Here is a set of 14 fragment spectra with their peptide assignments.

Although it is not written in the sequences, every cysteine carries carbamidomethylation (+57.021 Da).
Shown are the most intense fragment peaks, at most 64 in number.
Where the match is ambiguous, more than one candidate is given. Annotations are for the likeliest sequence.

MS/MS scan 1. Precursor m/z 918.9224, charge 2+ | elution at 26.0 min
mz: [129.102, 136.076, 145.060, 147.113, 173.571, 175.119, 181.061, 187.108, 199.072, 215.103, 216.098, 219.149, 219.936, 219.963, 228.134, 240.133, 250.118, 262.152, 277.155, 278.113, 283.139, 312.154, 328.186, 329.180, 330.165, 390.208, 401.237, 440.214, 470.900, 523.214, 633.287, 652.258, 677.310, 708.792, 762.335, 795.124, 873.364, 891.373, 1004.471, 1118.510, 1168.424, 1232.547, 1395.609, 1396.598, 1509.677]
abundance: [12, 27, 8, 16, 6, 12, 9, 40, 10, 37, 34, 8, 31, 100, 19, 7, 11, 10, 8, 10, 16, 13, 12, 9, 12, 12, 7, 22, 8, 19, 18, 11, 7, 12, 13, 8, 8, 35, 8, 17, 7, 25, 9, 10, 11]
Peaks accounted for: 175.119 -> y1, 262.152 -> y2, 390.208 -> y3, 633.287 -> y5, 762.335 -> y6, 891.373 -> y7, 1004.471 -> y8, 1118.510 -> y9, 1232.547 -> y10, 1395.609 -> y11, 1509.677 -> y12, 215.103 -> b2, 328.186 -> b3, 873.364 -> y7-H2O, 187.108 -> a2, 136.076 -> immonium Y
Plausible peptides:
- DVLNYNNIEENEQSR (confidence 99%)
Calculated monoisotopic mass: 1835.8286 Da | Precursor neutral mass: 1835.830 Da | Order taken from the database: D1-V2, N11-E12

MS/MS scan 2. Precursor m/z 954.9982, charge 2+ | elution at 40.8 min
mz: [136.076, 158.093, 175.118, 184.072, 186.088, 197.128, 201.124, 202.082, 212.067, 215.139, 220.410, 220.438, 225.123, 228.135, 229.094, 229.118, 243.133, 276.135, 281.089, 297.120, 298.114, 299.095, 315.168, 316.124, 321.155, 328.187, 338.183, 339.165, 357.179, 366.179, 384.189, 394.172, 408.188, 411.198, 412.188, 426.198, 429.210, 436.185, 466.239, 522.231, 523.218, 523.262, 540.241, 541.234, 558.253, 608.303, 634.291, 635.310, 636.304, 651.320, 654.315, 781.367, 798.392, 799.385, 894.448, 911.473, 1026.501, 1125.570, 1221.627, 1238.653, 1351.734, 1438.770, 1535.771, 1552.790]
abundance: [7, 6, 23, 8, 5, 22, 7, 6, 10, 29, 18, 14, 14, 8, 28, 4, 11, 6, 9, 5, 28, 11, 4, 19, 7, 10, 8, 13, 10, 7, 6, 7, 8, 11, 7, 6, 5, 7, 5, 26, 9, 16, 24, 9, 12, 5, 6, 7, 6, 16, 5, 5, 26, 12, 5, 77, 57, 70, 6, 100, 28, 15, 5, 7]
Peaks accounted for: 175.118 -> y1, 338.183 -> y2, 466.239 -> y3, 523.262 -> y4, 651.320 -> y5, 798.392 -> y6, 911.473 -> y7, 1026.501 -> y8, 1125.570 -> y9, 1238.653 -> y10, 1351.734 -> y11, 1438.770 -> y12, 243.133 -> b2, 357.179 -> b3, 558.253 -> b5, 158.093 -> y1-NH3, 321.155 -> y2-NH3, 634.291 -> y5-NH3, 781.367 -> y6-NH3, 894.448 -> y7-NH3, 1221.627 -> y10-NH3, 1535.771 -> y13-NH3, 225.123 -> b2-H2O, 339.165 -> b3-H2O, 540.241 -> b5-H2O, 654.315 -> b6-NH3, 215.139 -> a2, 184.072 -> internal-NS-H2O, 186.088 -> internal-QG, 201.124 -> internal-SI, 202.082 -> internal-NS, 228.135 -> internal-IN, 229.094 -> internal-NN, 229.118 -> internal-DL, 276.135 -> internal-FQ, 298.114 -> internal-NNS-H2O, 315.168 -> internal-NSI, 316.124 -> internal-NNS, 328.187 -> internal-IVD, 429.210 -> internal-INNS, 136.076 -> immonium Y
Plausible peptides:
- EINNSIIVDLFQGQYR (confidence 99%)
Calculated monoisotopic mass: 1907.9741 Da | Precursor neutral mass: 1907.982 Da | Order taken from the database: E1-I2

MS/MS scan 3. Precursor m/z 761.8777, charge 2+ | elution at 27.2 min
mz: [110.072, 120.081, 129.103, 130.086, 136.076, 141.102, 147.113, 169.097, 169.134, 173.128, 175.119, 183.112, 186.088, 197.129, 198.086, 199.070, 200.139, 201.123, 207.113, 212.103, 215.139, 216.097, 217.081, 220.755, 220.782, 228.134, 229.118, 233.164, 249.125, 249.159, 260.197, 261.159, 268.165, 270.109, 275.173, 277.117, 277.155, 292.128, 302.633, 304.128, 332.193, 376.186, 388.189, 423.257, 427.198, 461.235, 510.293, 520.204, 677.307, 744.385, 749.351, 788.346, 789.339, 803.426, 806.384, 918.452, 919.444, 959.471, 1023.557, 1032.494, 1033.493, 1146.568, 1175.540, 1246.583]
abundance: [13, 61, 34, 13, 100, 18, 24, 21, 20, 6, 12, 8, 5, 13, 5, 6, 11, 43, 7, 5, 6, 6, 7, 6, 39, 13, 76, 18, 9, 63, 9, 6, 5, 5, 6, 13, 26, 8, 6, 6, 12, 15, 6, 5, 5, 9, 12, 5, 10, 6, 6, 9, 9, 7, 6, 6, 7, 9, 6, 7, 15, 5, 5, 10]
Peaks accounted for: 147.113 -> y1, 260.197 -> y2, 423.257 -> y3, 510.293 -> y4, 959.471 -> y8, 1175.540 -> y10, 1246.583 -> y11, 277.155 -> b2, 129.103 -> y1-H2O, 130.086 -> y1-NH3, 249.159 -> a2, 136.076 -> immonium Y
Plausible peptides:
- LYASEGTYQSYLK (confidence 99%)
Calculated monoisotopic mass: 1521.7351 Da | Precursor neutral mass: 1521.741 Da | Order taken from the database: L1-Y2, S4-E5, G6-Q9

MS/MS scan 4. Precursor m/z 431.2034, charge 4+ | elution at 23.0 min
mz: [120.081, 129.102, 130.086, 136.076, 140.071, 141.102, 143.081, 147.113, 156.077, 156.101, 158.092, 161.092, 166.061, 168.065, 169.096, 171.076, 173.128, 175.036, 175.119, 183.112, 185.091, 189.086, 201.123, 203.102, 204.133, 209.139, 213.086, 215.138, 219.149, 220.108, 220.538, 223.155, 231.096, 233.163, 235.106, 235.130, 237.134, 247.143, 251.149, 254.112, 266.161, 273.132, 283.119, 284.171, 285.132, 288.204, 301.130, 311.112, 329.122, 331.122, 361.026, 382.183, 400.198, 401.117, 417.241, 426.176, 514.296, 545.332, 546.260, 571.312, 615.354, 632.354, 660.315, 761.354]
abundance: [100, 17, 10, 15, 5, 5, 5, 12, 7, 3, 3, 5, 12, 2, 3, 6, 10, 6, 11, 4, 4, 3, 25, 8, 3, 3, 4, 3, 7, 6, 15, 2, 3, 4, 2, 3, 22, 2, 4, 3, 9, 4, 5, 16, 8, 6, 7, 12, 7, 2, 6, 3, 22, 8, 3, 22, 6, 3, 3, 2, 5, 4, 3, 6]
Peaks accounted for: 147.113 -> y1, 284.171 -> y2, 546.260 -> y4, 660.315 -> y5, 761.354 -> y6, 237.134 -> b2, 400.198 -> b3, 129.102 -> y1-H2O, 130.086 -> y1-NH3, 266.161 -> y2-H2O, 382.183 -> b3-H2O, 209.139 -> a2, 331.122 -> internal-TND, 120.081 -> immonium F, 136.076 -> immonium Y
Plausible peptides:
- VHYPFSTETNDFHK (confidence 99%)
Calculated monoisotopic mass: 1720.7845 Da | Precursor neutral mass: 1720.784 Da | Order taken from the database: V1-H2, P4-E8, D11-F12

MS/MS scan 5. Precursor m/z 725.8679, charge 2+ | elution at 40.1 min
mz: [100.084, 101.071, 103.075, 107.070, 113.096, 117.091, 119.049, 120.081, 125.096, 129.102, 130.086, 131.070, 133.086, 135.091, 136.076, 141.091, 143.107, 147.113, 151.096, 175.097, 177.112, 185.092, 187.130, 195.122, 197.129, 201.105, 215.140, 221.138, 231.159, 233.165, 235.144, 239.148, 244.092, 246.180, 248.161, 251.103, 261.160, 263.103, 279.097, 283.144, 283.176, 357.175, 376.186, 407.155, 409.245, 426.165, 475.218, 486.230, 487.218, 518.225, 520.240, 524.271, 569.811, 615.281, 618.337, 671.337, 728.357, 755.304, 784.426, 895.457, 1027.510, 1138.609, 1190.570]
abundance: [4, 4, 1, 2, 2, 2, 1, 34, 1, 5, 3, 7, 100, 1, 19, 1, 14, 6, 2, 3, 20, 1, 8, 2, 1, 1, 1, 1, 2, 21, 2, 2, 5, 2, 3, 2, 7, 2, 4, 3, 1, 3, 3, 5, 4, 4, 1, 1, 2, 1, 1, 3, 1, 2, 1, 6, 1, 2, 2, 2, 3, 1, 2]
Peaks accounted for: 147.113 -> y1, 246.180 -> y2, 409.245 -> y3, 524.271 -> y4, 671.337 -> y5, 784.426 -> y6, 1027.510 -> y8, 1190.570 -> y9, 261.160 -> b2, 129.102 -> y1-H2O, 130.086 -> y1-NH3, 895.457 -> y7-NH3, 233.165 -> a2, 357.175 -> internal-DQI, 376.186 -> internal-IFD, 407.155 -> internal-YDQ, 426.165 -> internal-FYD, 520.240 -> internal-YDQI, 101.071 -> immonium Q, 120.081 -> immonium F, 136.076 -> immonium Y
Plausible peptides:
- LFYDQIFDYVK (confidence 99%)
Calculated monoisotopic mass: 1449.7180 Da | Precursor neutral mass: 1449.721 Da | Order taken from the database: L1-F2, D4-Q5

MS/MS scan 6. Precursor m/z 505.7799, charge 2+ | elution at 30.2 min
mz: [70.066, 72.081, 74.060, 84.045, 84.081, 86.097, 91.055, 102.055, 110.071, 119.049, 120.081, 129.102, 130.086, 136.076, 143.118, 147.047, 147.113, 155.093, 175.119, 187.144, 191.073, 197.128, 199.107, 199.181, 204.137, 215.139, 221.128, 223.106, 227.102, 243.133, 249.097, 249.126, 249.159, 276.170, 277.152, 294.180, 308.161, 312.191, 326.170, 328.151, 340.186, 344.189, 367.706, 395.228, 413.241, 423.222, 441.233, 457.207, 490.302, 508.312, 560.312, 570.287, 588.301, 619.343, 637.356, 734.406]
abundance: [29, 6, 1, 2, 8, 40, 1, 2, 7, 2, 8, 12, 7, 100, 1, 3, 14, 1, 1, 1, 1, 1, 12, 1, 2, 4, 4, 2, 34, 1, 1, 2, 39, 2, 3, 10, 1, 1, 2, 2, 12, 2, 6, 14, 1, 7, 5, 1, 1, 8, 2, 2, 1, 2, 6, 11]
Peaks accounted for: 147.113 -> y1, 294.180 -> y2, 395.228 -> y3, 508.312 -> y4, 637.356 -> y5, 734.406 -> y6, 367.706 -> y6(2+), 277.152 -> b2, 129.102 -> y1-H2O, 130.086 -> y1-NH3, 276.170 -> y2-H2O, 490.302 -> y4-H2O, 619.343 -> y5-H2O, 249.159 -> a2, 187.144 -> internal-IT-CO, 197.128 -> internal-IT-H2O, 199.107 -> internal-PE-CO, 215.139 -> internal-IT, 227.102 -> internal-PE, 243.133 -> internal-EI, 340.186 -> internal-LPE, 441.233 -> internal-PEIT, 588.301 -> internal-PEITF, 70.066 -> immonium P, 74.060 -> immonium T, 84.045 -> immonium E-H2O, 84.081 -> immonium K-NH3, 86.097 -> immonium L/I, 102.055 -> immonium E, 120.081 -> immonium F, 136.076 -> immonium Y
Plausible peptides:
- YLPEITFK (confidence 99%)
Calculated monoisotopic mass: 1009.5484 Da | Precursor neutral mass: 1009.545 Da | Order taken from the database: Y1-L2

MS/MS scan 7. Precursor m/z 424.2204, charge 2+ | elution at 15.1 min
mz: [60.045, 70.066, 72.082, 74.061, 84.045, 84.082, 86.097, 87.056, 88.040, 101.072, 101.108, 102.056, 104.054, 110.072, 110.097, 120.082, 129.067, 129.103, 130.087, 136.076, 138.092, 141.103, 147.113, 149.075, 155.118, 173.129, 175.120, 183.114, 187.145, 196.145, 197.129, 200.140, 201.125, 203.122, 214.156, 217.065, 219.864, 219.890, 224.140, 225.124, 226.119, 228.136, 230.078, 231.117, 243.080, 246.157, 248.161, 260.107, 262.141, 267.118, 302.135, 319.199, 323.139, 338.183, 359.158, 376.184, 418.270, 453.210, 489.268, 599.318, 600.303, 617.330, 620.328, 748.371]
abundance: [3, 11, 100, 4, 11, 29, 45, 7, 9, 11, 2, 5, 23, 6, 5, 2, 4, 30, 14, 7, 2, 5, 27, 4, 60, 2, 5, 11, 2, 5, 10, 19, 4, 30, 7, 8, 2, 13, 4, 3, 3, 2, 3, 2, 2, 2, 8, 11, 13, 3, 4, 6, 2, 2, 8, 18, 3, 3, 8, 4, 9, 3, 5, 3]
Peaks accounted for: 147.113 -> y1, 262.141 -> y2, 376.184 -> y3, 489.268 -> y4, 617.330 -> y5, 748.371 -> y6, 231.117 -> b2, 129.103 -> y1-H2O, 130.087 -> y1-NH3, 359.158 -> y3-NH3, 599.318 -> y5-H2O, 600.303 -> y5-NH3, 203.122 -> a2, 200.140 -> internal-IN-CO, 228.136 -> internal-IN, 230.078 -> internal-ND, 260.107 -> internal-MQ, 72.082 -> immonium V, 84.045 -> immonium Q-NH3, 84.082 -> immonium K-NH3, 86.097 -> immonium L/I, 87.056 -> immonium N, 88.040 -> immonium D, 101.072 -> immonium Q, 101.108 -> immonium K, 104.054 -> immonium M
Plausible peptides:
- VMQINDK (confidence 99%)
Calculated monoisotopic mass: 846.4269 Da | Precursor neutral mass: 846.426 Da | Order taken from the database: none

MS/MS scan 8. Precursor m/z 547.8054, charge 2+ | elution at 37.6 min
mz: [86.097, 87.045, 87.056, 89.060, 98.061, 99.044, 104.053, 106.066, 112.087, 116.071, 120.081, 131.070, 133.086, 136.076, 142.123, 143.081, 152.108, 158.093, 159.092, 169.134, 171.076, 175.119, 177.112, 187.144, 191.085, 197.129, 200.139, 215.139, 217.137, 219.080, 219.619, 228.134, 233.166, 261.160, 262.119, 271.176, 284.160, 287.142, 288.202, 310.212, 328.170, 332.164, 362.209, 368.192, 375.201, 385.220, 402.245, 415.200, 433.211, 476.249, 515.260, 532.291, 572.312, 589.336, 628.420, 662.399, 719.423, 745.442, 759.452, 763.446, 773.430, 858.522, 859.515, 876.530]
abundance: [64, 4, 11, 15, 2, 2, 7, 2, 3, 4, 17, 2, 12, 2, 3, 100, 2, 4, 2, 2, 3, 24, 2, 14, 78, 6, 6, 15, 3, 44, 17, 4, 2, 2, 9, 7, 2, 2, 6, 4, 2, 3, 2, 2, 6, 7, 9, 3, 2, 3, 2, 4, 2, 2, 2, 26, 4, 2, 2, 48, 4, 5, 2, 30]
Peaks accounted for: 175.119 -> y1, 288.202 -> y2, 402.245 -> y3, 662.399 -> y5, 763.446 -> y6, 876.530 -> y7, 219.080 -> b2, 332.164 -> b3, 433.211 -> b4, 158.093 -> y1-NH3, 271.176 -> y2-NH3, 385.220 -> y3-NH3, 532.291 -> y4-NH3, 745.442 -> y6-H2O, 858.522 -> y7-H2O, 415.200 -> b4-H2O, 191.085 -> a2, 187.144 -> internal-LT-CO, 197.129 -> internal-LT-H2O, 200.139 -> internal-NI-CO, 215.139 -> internal-LT, 228.134 -> internal-NI, 233.166 -> internal-LF-CO, 261.160 -> internal-LF, 262.119 -> internal-FN, 362.209 -> internal-TLF, 375.201 -> internal-LFN, 476.249 -> internal-TLFN, 86.097 -> immonium L/I, 87.056 -> immonium N, 104.053 -> immonium M, 112.087 -> immonium R-NH3, 120.081 -> immonium F
Plausible peptides:
- SMLTLFNIR (confidence 99%)
Calculated monoisotopic mass: 1093.5954 Da | Precursor neutral mass: 1093.596 Da | Order taken from the database: S1-M2, L5-F6

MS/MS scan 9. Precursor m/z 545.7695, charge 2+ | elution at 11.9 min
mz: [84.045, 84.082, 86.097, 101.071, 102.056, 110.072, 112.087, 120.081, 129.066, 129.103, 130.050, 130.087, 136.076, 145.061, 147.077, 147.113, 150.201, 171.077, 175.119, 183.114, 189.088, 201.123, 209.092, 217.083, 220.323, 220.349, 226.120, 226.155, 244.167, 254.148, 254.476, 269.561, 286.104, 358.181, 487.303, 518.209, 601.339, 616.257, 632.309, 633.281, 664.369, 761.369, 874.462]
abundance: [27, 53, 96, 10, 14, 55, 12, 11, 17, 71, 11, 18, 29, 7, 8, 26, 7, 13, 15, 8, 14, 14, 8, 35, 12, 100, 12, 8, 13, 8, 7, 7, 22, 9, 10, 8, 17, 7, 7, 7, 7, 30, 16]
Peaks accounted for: 147.113 -> y1, 244.167 -> y2, 487.303 -> y4, 601.339 -> y5, 761.369 -> y6, 874.462 -> y7, 217.083 -> b2, 129.103 -> y1-H2O, 130.087 -> y1-NH3, 226.155 -> y2-H2O, 189.088 -> a2, 358.181 -> internal-NSR, 84.082 -> immonium K-NH3, 86.097 -> immonium L/I, 112.087 -> immonium R-NH3
Plausible peptides:
- TDLCNSRPK (confidence 99%)
Calculated monoisotopic mass: 1089.5237 Da | Precursor neutral mass: 1089.524 Da | Order taken from the database: T1-D2, S6-R7

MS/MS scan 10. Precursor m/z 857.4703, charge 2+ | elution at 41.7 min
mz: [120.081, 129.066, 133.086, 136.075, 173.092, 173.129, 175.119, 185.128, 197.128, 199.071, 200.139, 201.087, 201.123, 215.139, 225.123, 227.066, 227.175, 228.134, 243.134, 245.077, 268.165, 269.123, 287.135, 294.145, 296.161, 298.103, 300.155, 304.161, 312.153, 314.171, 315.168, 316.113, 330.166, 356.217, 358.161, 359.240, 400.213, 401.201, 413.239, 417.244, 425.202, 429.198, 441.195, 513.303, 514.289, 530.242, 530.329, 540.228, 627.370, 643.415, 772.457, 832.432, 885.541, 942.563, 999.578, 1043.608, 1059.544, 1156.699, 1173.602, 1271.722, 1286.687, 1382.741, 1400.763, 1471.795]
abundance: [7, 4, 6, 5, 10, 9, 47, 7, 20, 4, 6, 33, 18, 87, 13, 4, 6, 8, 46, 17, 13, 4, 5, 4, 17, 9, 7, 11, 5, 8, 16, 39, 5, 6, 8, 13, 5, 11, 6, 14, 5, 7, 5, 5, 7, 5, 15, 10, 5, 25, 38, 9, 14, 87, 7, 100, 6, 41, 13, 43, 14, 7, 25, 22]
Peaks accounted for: 175.119 -> y1, 359.240 -> y3, 832.432 -> y7, 1173.602 -> y10, 1286.687 -> y11, 201.123 -> b2, 315.168 -> b3, 1382.741 -> y12-NH3, 173.129 -> a2
Plausible peptides:
- SLNIINNLMNLDALR (confidence 90%)
Calculated monoisotopic mass: 1712.9243 Da | Precursor neutral mass: 1712.926 Da | Order taken from the database: S1-L2, N6-L8, M9-D12, A13-L14

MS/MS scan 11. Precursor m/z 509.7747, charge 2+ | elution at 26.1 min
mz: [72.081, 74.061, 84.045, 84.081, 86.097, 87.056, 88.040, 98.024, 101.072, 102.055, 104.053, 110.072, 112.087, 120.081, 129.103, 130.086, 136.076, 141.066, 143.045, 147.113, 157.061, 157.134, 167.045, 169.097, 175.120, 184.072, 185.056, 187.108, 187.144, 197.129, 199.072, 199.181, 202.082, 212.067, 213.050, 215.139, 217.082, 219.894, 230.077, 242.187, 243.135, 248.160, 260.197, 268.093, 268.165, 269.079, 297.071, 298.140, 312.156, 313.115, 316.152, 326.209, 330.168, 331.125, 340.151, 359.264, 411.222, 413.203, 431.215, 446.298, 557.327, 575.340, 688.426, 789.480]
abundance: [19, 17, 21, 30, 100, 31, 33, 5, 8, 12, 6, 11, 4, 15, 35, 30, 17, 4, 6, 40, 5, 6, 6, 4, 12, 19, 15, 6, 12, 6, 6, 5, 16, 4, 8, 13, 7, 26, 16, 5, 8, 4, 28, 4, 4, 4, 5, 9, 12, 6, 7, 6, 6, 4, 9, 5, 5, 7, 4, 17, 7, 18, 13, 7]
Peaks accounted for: 147.113 -> y1, 260.197 -> y2, 359.264 -> y3, 446.298 -> y4, 575.340 -> y5, 688.426 -> y6, 789.480 -> y7, 230.077 -> b2, 331.125 -> b3, 129.103 -> y1-H2O, 130.086 -> y1-NH3, 242.187 -> y2-H2O, 215.139 -> y4-NH3(2+), 557.327 -> y5-H2O, 212.067 -> b2-H2O, 213.050 -> b2-NH3, 313.115 -> b3-H2O, 87.056 -> a1, 202.082 -> a2, 169.097 -> internal-SV-H2O, 187.108 -> internal-SV, 199.072 -> internal-DT-H2O, 217.082 -> internal-DT, 243.135 -> internal-LE, 298.140 -> internal-ESV-H2O, 312.156 -> internal-DTL-H2O, 316.152 -> internal-ESV, 330.168 -> internal-DTL, 431.215 -> internal-TLES, 72.081 -> immonium V, 74.061 -> immonium T, 84.045 -> immonium E-H2O, 84.081 -> immonium K-NH3, 86.097 -> immonium L/I, 88.040 -> immonium D, 102.055 -> immonium E
Plausible peptides:
- NDTLESVLK (confidence 99%)
Calculated monoisotopic mass: 1017.5342 Da | Precursor neutral mass: 1017.535 Da | Order taken from the database: N1-D2

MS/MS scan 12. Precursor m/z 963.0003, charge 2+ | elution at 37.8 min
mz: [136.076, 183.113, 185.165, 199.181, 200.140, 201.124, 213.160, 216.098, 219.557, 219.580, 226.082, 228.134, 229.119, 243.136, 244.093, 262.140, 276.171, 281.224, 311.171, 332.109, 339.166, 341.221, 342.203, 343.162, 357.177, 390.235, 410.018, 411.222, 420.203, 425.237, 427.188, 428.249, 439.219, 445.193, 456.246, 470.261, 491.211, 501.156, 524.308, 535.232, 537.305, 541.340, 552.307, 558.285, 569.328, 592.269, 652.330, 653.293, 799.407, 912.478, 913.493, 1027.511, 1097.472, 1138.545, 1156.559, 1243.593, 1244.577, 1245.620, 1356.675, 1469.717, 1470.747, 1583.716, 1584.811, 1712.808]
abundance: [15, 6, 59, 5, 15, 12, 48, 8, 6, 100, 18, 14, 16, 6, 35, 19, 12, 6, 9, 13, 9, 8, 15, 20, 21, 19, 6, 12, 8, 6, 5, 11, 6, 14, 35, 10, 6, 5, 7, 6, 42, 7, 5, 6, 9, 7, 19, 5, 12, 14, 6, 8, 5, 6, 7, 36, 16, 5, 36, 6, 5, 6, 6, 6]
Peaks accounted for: 262.140 -> y2, 390.235 -> y3, 537.305 -> y4, 652.330 -> y5, 799.407 -> y6, 912.478 -> y7, 1027.511 -> y8, 1156.559 -> y9, 1243.593 -> y10, 1356.675 -> y11, 213.160 -> b2, 342.203 -> b3, 456.246 -> b4, 569.328 -> b5, 1138.545 -> y9-H2O, 439.219 -> b4-NH3, 552.307 -> b5-NH3, 185.165 -> a2, 428.249 -> a4, 183.113 -> internal-LS-H2O, 200.140 -> internal-NI-CO, 201.124 -> internal-LS, 216.098 -> internal-EN-CO, 226.082 -> internal-EN-H2O, 228.134 -> internal-NI, 229.119 -> internal-VE, 244.093 -> internal-EN, 276.171 -> internal-FK, 332.109 -> internal-SED, 339.166 -> internal-ENI-H2O, 341.221 -> internal-NIL, 343.162 -> internal-VEN, 357.177 -> internal-ENI, 445.193 -> internal-LSED, 470.261 -> internal-ENIL, 491.211 -> internal-DIFD
Plausible peptides:
- IVENILSEDIFDFKDK (confidence 99%)
Calculated monoisotopic mass: 1923.9830 Da | Precursor neutral mass: 1923.986 Da | Order taken from the database: I1-V2, D15-K16

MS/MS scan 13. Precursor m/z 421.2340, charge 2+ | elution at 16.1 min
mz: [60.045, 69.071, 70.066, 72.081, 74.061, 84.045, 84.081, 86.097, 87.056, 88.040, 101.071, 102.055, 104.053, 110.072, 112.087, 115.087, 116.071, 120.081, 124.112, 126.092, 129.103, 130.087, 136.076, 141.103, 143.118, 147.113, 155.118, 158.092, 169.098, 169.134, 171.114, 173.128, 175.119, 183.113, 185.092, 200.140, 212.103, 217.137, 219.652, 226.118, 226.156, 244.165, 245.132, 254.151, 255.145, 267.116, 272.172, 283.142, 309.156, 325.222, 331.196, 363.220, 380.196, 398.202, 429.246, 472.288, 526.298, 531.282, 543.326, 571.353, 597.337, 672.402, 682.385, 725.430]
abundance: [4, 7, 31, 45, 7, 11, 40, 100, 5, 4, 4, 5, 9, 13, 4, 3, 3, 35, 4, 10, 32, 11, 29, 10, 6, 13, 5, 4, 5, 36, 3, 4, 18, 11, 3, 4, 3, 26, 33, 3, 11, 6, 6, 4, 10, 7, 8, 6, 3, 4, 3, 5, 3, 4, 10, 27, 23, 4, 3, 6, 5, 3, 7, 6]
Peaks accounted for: 147.113 -> y1, 429.246 -> y4, 526.298 -> y5, 597.337 -> y6, 245.132 -> b2, 129.103 -> y1-H2O, 130.087 -> y1-NH3, 200.140 -> y2-H2O, 217.137 -> a2, 283.142 -> internal-PNA, 309.156 -> internal-PPN, 380.196 -> internal-APPN, 70.066 -> immonium P, 84.081 -> immonium K-NH3, 86.097 -> immonium L/I, 87.056 -> immonium N, 104.053 -> immonium M
Plausible peptides:
- IMAPPNAK (confidence 95%)
Calculated monoisotopic mass: 840.4528 Da | Precursor neutral mass: 840.453 Da | Order taken from the database: I1-M2, P5-A7

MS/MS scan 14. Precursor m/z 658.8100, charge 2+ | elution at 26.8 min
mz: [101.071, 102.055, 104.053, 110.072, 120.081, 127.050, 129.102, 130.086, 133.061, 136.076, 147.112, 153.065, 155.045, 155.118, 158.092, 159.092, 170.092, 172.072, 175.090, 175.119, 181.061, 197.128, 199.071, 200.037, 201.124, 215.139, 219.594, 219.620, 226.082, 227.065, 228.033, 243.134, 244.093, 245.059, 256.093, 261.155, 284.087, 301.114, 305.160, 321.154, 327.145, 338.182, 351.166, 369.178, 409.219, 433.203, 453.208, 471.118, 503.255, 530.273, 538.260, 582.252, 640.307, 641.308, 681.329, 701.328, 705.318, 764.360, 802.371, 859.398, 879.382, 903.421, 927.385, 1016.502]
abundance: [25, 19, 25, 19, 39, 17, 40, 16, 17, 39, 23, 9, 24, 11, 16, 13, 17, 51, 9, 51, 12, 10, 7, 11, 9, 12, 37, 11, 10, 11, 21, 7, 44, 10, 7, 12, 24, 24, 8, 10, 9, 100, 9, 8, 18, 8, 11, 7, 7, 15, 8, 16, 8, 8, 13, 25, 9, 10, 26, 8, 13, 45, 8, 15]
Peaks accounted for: 175.119 -> y1, 409.219 -> y3, 538.260 -> y4, 701.328 -> y5, 351.166 -> y5(2+), 802.371 -> y6, 903.421 -> y7, 1016.502 -> y8, 172.072 -> b2, 301.114 -> b3, 158.092 -> y1-NH3, 305.160 -> y2-NH3, 155.045 -> b2-NH3, 284.087 -> b3-NH3, 102.055 -> immonium E, 120.081 -> immonium F, 136.076 -> immonium Y
Plausible peptides:
- GNELTTYESFR (confidence 99%)
Calculated monoisotopic mass: 1315.6044 Da | Precursor neutral mass: 1315.605 Da | Order taken from the database: G1-N2, S9-F10

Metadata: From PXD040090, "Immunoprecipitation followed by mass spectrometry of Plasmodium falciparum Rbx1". Species: Plasmodium falciparum 3D7. Sample conditions: genotype: episomal PfRbx1-myc expression; treatment: Myc-Trap immunoprecipitation; extract: anti-Myc immunoprecipitate eluate. The proteins had been digested by trypsin. Acquisition details: instrument Q Exactive HF, fragmentation HCD.